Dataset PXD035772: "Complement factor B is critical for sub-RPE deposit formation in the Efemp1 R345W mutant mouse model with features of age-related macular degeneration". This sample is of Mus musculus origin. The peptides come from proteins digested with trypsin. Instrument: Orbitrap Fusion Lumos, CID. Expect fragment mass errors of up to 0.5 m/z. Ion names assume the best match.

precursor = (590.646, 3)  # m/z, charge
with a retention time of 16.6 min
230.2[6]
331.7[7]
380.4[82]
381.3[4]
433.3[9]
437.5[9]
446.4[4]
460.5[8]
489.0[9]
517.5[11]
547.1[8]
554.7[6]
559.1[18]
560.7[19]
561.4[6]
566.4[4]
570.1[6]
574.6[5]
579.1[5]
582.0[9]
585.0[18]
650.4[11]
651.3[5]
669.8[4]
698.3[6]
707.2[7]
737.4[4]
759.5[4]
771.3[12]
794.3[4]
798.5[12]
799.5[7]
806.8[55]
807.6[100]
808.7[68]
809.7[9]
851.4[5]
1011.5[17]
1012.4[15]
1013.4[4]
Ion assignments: {"b3^2+": 380.4, "y2": 433.3, "b4^2+": 460.5, "b5^2+": 489.0, "b6^2+": 517.5, "y9-H2O^2+": 554.7, "b7^2+": 560.7, "parent-H2O^3+": 585.0, "y4": 650.4, "y4 M+1": 651.3, "y5": 737.4, "b3": 759.5, "y6": 794.3, "y7": 851.4, "y8": 1011.5}
Potential peptides: {"[TMT6plex]-K[TMT6plex]GDC[Carbamidomethyl]GGSGC[Carbamidomethyl]GK[TMT6plex]": 0.99}
Chemical formula: C63[13C]12H127N18[15N]3O23S2
Monoisotopic mass: 1768.9169 Da
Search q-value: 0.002
Measured neutral mass: 1768.916 Da